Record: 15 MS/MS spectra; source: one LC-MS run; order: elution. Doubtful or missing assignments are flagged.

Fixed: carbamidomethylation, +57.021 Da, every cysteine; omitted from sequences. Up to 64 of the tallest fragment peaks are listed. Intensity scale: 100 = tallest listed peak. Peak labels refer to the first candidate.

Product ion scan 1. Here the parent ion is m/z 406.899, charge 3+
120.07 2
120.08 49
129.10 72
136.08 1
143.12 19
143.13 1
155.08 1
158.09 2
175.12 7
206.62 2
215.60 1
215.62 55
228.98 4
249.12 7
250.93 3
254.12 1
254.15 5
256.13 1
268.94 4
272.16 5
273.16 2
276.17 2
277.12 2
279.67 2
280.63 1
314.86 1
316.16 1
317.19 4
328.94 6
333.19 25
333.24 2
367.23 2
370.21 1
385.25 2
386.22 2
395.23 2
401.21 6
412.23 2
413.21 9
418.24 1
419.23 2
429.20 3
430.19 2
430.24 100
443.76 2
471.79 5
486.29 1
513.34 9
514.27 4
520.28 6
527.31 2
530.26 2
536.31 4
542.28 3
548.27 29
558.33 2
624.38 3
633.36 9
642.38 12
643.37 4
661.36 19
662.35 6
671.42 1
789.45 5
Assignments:
y1 +R	175.12
y2 +T	276.17
y3 +G	333.19
y4 +P	430.24
y4^2+	215.62
y5 +K	558.33
y5^2+	279.67
y6 +L	671.42
y8^2+ +K[Methyl]E	471.79
y8^3+	314.86
y9^2+ +E	536.31
b2 +FE	277.12
b3 +K[Methyl]	419.23
b4 +E	548.27
b5 +L	661.36
b6 +K	789.45
b6^2+	395.23
b7^2+ +P	443.76
y1-NH3	158.09
y3-NH3	316.16
y4-H2O	412.23
y4-NH3	413.21
y4-H2O^2+	206.62
y9-H2O^2+	527.31
b4-H2O	530.26
b9-NH3^2+	514.27
a2	249.12
a4	520.28
a5	633.36
int. PG	155.08
int. EK[Methyl]-H2O	254.15
int. PGT	256.13
int. EK[Methyl]	272.16
int. K[Methyl]EL-H2O	367.23
int. K[Methyl]EL	385.25
int. K[Methyl]ELK	513.34
immonium F	120.08
ID: FEK[Methyl]ELKPGTR, good, 85%; else FEKE[Methyl]LKPGTR, speculative, 5%

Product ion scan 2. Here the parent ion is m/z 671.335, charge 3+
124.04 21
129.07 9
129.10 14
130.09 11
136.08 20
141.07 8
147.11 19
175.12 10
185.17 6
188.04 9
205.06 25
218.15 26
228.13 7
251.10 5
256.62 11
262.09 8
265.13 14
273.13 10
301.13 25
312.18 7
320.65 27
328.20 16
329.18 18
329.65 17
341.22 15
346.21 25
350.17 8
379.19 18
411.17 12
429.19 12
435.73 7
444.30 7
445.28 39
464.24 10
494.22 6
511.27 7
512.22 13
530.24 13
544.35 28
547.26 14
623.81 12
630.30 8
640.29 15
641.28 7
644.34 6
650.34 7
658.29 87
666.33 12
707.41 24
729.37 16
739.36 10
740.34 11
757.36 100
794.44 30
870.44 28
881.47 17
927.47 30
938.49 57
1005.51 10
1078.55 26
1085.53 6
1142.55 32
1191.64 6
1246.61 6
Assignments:
y1 +K	147.11
y2 +A	218.15
y3 +Q	346.21
y4 +V	445.28
y5 +V	544.35
y6 +Y	707.41
y7 +S	794.44
y10 +M[Dioxidation]GA	1085.53
y11 +G	1142.55
b2 +HY	301.13
b3 +Q	429.19
b4 +T	530.24
b5 +Q	658.29
b5^2+	329.65
b6 +V	757.36
b6^2+	379.19
b7 +L	870.44
b7^2+	435.73
b8 +G	927.47
b8^2+	464.24
y1-H2O	129.10
y1-NH3	130.09
y3-H2O	328.20
y3-NH3	329.18
b3-H2O	411.17
b4-H2O	512.22
b4-H2O^2+	256.62
b5-H2O	640.29
b5-H2O^2+	320.65
b6-H2O	739.36
b6-NH3	740.34
a2	273.13
a5	630.30
a6	729.37
int. GA	129.07
int. QV	228.13
int. SY	251.10
int. QVL	341.22
int. SYV	350.17
immonium Y	136.08
ID: HYQTQVLGM[Dioxidation]GASYVVQAK, good, 85%; else something else, speculative, 15%

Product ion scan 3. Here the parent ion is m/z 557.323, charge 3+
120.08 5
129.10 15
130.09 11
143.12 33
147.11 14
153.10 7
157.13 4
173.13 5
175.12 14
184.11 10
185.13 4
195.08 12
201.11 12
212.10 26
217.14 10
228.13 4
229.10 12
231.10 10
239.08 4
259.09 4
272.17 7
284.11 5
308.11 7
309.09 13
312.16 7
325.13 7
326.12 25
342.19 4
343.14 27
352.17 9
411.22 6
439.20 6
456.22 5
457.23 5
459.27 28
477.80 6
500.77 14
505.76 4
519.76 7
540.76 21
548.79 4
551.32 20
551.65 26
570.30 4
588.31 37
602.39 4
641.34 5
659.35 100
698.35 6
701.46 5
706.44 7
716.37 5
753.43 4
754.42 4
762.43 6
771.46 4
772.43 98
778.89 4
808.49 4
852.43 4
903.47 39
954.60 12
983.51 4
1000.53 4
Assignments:
y1 +K	147.11
y5	602.39
y6 +V	701.46
y9 +PGV	954.60
y9^2+	477.80
y13^2+	706.44
b2 +EE	259.09
b6	716.37
b14^2+	762.43
y1-H2O	129.10
y1-NH3	130.09
b6-H2O	698.35
b8-H2O	852.43
b14-H2O^2+	753.43
a2	231.10
prec-H2O^3+	551.32
prec-NH3^3+	551.65
ID: EEAMK[Methyl]IPGVVK[Methyl]LAEK, speculative, 30%; else EEAMK[Methyl]IPGVVKLAE[Methyl]K, speculative, 10%; else something else, tentative, 60%

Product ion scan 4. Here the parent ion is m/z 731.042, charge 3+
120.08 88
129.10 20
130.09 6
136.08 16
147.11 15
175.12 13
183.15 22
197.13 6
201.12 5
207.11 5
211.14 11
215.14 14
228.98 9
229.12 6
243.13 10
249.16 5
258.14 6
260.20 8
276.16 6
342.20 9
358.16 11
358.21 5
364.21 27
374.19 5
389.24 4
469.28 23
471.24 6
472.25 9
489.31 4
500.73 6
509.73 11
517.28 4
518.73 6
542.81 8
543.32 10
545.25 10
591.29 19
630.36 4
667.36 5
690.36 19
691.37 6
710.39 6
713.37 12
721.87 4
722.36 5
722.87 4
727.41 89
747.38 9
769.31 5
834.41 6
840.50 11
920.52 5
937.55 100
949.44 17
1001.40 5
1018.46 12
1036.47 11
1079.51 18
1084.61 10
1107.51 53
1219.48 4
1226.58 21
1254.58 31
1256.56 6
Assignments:
y1 +R	175.12
y5	630.36
y6 +P	727.41
y6^2+	364.21
y7 +L	840.50
y8 +P	937.55
y8^2+	469.28
y9 +F	1084.61
y9^2+	542.81
y13^2+	722.87
b5	591.29
b6 +V	690.36
b7 +G	747.38
b7^2+	374.19
b8 +S	834.41
b9 +D	949.44
b10 +S	1036.47
b10^2+	518.73
b11 +A	1107.51
b12 +F	1254.58
y6-NH3	710.39
y8-NH3	920.52
b10-H2O	1018.46
b10-H2O^2+	509.73
b11-H2O^2+	545.25
a11	1079.51
a12	1226.58
int. PL-CO	183.15
int. EV-CO	201.12
int. PL	211.14
int. EV	229.12
int. FPL	358.21
immonium F	120.08
y9^2+ isotope	543.32
ID: RFSAEVGSDSAFPLPSPK[Methyl]ER, fair, 65%; else RFSAEVGSDSAFPLPSPKE[Methyl]R, speculative, 20%

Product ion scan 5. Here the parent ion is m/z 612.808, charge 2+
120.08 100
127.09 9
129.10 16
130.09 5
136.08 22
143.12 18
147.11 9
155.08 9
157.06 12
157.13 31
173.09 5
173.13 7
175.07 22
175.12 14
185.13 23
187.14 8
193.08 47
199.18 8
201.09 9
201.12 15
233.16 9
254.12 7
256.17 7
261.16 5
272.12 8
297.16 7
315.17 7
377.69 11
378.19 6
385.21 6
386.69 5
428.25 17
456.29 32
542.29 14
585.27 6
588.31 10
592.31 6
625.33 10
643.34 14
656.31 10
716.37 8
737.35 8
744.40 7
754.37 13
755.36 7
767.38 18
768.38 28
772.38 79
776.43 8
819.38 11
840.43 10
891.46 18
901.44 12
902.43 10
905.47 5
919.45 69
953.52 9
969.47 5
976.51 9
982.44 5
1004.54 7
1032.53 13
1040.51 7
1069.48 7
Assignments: no ion series assigned
ID: no confident match

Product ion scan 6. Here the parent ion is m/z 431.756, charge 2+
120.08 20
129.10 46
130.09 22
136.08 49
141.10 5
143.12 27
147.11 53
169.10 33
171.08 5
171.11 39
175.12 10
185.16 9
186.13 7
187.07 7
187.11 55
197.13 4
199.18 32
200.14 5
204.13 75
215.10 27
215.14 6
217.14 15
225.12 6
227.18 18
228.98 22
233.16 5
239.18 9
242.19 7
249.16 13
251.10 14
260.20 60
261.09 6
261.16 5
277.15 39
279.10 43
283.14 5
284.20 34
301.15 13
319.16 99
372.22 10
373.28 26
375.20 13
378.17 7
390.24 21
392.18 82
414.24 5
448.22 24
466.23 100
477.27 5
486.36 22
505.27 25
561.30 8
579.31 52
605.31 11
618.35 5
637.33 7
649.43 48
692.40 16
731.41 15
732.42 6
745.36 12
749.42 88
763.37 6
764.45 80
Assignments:
y1 +K	147.11
y2 +G	204.13
y3 +N[Deamidated]	319.16
y4 +F	466.23
y5 +I	579.31
y6 +I	692.40
y7 +G	749.42
b2 +IG	171.11
b3 +I	284.20
y1-H2O	129.10
y1-NH3	130.09
y2-H2O	186.13
y2-NH3	187.11
y3-H2O	301.15
y4-H2O	448.22
a2	143.12
int. II-CO	199.18
int. II	227.18
int. IF-CO	233.16
int. IF	261.16
immonium F	120.08
ID: IGIIFN[Deamidated]GK, firm, 99%

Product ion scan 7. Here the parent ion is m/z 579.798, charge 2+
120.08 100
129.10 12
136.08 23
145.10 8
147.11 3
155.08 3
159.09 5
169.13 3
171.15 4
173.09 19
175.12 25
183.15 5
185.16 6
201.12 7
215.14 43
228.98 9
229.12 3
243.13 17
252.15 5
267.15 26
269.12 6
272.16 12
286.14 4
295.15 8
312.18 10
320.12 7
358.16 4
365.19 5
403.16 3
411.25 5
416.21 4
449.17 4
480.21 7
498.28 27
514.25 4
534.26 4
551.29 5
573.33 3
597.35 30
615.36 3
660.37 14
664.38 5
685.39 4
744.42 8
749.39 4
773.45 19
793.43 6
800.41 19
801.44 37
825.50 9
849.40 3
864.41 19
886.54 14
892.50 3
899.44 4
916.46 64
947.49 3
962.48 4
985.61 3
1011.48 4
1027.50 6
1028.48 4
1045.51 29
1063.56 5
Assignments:
y1 +R	175.12
y2 +H	312.18
y3 +V	411.25
y4 +S	498.28
y5 +V	597.35
y6 +F	744.42
y7 +G	801.44
y8 +D	916.46
y9 +E	1045.51
b2 +IE	243.13
b3 +D	358.16
y2-NH3	295.15
y8-NH3	899.44
y9-H2O	1027.50
y9-NH3	1028.48
y9-H2O^2+	514.25
a2	215.14
int. DGF	320.12
int. EDGF	449.17
immonium F	120.08
ID: IEDGFVSVHR, firm, 99%

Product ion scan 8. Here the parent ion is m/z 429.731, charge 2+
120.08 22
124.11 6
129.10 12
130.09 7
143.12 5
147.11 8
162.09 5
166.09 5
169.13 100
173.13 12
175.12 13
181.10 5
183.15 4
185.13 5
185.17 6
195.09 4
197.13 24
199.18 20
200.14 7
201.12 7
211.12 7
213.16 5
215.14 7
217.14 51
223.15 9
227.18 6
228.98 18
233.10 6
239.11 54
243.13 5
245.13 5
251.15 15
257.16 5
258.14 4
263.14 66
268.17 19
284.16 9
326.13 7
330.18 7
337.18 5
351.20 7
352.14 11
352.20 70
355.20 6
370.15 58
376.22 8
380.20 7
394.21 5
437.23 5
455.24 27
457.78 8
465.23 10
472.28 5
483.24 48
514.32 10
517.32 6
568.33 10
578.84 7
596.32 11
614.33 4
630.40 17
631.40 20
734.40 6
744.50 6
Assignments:
y1 +F	166.09
y2 +P	263.14
y3 +L	376.22
y5 +TH	614.33
b2 +LM	245.13
b4 +TH	483.24
b5 +L	596.32
b4-H2O	465.23
a2	217.14
a4	455.24
a5	568.33
int. MTH-H2O	352.14
int. THL	352.20
int. MTH	370.15
immonium F	120.08
ID: LMTHLPF, good, 85%; else something else, speculative, 15%

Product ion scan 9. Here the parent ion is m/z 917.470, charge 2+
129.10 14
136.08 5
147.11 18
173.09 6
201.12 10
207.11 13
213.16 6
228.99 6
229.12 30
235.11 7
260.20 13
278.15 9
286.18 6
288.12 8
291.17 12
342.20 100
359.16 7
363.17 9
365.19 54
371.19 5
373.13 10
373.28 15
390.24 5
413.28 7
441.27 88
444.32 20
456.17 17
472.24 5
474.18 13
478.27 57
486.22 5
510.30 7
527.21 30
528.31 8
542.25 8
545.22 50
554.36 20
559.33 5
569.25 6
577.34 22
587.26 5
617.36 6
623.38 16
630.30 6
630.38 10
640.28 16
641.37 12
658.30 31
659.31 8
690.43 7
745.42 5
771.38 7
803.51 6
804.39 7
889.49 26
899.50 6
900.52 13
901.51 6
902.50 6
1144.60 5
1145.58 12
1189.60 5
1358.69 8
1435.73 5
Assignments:
y1 +K	147.11
y3 +GS	291.17
y4 +V	390.24
y6 +NL	617.36
y9 +GQV	901.51
y11 +DQ[Deamidated]	1145.58
y13 +NV	1358.69
b2 +SF	235.11
b3 +Q	363.17
b7	804.39
y1-H2O	129.10
a2	207.11
ID: SFQLNVDQ[Deamidated]GQVNLVGSK, tentative, 45%; else SFQLNVDQGQ[Deamidated]VNLVGSK, speculative, 30%; else SFQLN[Deamidated]VDQGQVNLVGSK, speculative, 10%; else something else, speculative, 15%

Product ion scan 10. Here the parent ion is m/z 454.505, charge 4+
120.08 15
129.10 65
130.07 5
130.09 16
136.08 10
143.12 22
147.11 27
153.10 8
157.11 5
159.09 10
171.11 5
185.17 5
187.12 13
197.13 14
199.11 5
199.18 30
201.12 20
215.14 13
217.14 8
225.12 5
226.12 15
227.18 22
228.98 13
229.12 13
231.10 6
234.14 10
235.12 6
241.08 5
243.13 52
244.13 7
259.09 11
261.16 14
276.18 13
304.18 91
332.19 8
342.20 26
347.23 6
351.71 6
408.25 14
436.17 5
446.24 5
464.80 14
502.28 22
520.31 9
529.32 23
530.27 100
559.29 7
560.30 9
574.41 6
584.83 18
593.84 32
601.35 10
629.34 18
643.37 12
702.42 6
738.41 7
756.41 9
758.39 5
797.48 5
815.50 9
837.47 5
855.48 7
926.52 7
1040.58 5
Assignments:
y1 +K	147.11
y2 +N	261.16
y3 +A	332.19
y6 +KEI	702.42
y6^2+	351.71
y7 +L	815.50
y7^2+	408.25
y9^2+ +E[Methyl]V	529.32
y10^2+ +E	593.84
y11^2+ +V	643.37
b2 +RF	304.18
b3^2+ +P	201.12
b4 +E	530.27
b5 +V	629.34
b6 +E	758.39
y1-H2O	129.10
y1-NH3	130.09
y2-NH3	244.13
y9-H2O^2+	520.31
y10-H2O^2+	584.83
a2	276.18
a4	502.28
a5	601.35
int. E[Methyl]V-CO	215.14
int. E[Methyl]V-H2O	225.12
int. EV	229.12
int. E[Methyl]V	243.13
immonium F	120.08
ID: RFPEVEE[Methyl]VLKEIANK, fair, 75%; else something else, speculative, 25%

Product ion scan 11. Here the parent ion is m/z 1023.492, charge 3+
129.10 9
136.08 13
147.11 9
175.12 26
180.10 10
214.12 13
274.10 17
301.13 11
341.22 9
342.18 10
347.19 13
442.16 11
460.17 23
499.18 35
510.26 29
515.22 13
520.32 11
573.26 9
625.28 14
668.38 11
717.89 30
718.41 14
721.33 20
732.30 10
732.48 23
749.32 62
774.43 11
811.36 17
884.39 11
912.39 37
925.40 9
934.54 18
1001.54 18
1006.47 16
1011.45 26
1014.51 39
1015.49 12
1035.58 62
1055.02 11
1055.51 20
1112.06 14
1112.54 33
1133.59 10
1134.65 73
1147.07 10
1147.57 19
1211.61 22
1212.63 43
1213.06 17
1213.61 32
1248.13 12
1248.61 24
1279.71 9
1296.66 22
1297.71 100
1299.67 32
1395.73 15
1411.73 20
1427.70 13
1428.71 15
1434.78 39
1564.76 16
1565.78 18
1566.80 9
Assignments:
y1 +R	175.12
y9	1001.54
y11 +PN	1212.63
y12 +S	1299.67
y13 +Q[Deamidated]	1428.71
y14 +H	1565.78
y19^2+	1055.51
y20^2+ +I	1112.06
y21^2+ +A	1147.57
y23^2+ +AM	1248.61
b3 +SGE	274.10
b5 +AD	460.17
b6 +I	573.26
y24-NH3^2+	1296.66
b5-H2O	442.16
int. AIGV	341.22
ID: SGEADIAMAIGVEQMHQ[Deamidated]SPNPTVVEMIGR, good, 85%; else something else, speculative, 15%

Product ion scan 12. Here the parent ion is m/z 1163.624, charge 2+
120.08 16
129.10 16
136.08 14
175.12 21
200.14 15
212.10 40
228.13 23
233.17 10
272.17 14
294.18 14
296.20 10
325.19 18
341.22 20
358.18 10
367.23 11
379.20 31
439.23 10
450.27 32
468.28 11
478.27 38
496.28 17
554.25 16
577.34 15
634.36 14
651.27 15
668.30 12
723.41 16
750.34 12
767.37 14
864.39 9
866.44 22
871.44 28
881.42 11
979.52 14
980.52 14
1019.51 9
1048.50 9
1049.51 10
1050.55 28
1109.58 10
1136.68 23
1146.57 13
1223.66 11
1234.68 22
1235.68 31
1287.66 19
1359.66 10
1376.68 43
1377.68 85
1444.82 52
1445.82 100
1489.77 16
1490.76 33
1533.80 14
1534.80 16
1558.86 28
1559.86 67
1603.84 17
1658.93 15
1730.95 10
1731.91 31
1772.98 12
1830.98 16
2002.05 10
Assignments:
y8	871.44
y12	1376.68
y13 +L	1489.77
b5	496.28
b8 +VGA	723.41
y1-H2O	129.10
y12-NH3	1359.66
b4-H2O	379.20
b5-H2O	478.27
b6-H2O	577.34
b7-H2O	634.36
a5	468.28
immonium F	120.08
y12 isotope	1377.68
y13 isotope	1490.76
ID: EPLGVVGAILPFNFPANSFAHK as its M+1 isotope, speculative, 35%; else EPLGVVGAILPFN[Deamidated]FPANSFAHK, speculative, 20%; else something else, tentative, 45%

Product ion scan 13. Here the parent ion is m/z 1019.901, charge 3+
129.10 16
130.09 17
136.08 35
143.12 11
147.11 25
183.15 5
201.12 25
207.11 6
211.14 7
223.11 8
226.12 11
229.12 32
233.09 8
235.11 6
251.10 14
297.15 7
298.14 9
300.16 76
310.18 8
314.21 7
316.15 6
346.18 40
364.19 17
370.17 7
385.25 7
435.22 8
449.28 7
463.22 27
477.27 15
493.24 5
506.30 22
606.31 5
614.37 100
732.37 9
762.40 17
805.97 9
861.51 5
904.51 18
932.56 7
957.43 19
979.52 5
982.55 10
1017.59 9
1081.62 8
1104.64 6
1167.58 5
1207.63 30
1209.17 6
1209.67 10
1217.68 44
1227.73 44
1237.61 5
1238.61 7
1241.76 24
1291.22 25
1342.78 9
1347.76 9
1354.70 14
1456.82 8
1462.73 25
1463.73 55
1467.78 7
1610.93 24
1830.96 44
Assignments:
y1 +K	147.11
y6	606.31
y8 +GV	762.40
y9 +K[Methyl]	904.51
y10 +I	1017.59
y12 +PL	1227.73
y12^2+	614.37
y21^2+	1104.64
y23^2+ +PE	1217.68
y25^2+ +LF	1347.76
b2 +YS	251.10
b3 +L	364.19
b4 +L	477.27
b16	1830.96
b23^2+	1291.22
y1-H2O	129.10
y1-NH3	130.09
y23-NH3^2+	1209.17
b2-H2O	233.09
b3-H2O	346.18
a2	223.11
a4	449.28
int. PL-CO	183.15
int. SL	201.12
int. PL	211.14
int. EV	229.12
int. SEV-H2O	298.14
int. SLL	314.21
int. SEV	316.15
immonium Y	136.08
y23-NH3^2+ isotope	1209.67
ID: YSLLFPELRPASEVLDPLIK[Methyl]GVESSGVK, tentative, 40%; else something else, tentative, 60%

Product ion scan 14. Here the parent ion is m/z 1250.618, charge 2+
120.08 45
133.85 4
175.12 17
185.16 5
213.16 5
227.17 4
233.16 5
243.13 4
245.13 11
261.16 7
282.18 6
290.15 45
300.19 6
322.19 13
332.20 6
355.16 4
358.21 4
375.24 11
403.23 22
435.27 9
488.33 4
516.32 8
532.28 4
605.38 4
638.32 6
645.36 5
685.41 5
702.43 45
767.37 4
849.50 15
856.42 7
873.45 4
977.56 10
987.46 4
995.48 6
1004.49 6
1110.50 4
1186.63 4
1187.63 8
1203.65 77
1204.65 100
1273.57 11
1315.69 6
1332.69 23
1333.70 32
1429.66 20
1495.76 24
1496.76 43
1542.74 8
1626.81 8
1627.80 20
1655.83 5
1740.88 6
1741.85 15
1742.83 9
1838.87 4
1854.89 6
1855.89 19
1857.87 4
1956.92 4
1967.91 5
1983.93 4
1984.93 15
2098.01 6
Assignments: no ion series assigned
ID: no reliable match

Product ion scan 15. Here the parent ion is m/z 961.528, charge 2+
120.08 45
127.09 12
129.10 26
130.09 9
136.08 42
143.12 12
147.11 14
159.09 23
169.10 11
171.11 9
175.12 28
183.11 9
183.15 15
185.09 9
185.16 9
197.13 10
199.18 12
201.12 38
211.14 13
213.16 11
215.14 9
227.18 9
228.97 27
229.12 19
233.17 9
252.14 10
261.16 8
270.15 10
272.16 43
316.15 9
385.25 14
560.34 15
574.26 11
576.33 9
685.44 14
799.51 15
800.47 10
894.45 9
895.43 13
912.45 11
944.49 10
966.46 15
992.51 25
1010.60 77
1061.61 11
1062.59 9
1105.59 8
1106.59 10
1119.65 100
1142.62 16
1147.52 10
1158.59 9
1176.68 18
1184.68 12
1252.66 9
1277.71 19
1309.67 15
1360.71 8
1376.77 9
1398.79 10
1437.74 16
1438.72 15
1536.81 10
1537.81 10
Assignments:
y1 +K	147.11
y6	576.33
y10	992.51
y11 +I	1105.59
y12 +F	1252.66
y13 +G	1309.67
y15 +GA	1437.74
y16 +V	1536.81
b3 +SAL	272.16
b4 +I	385.25
y1-H2O	129.10
y1-NH3	130.09
immonium F	120.08
y11 isotope	1106.59
y16 isotope	1537.81
ID: SALIVGAGFIGMEVGASLTK as its M+1 isotope, good, 90%

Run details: The sample: organism: Metallosphaera javensis; material: whole cells; treatment: none (host monoculture). The digestion used trypsin. Fragment spectra were generated by HCD and measured on Orbitrap Exploris 480.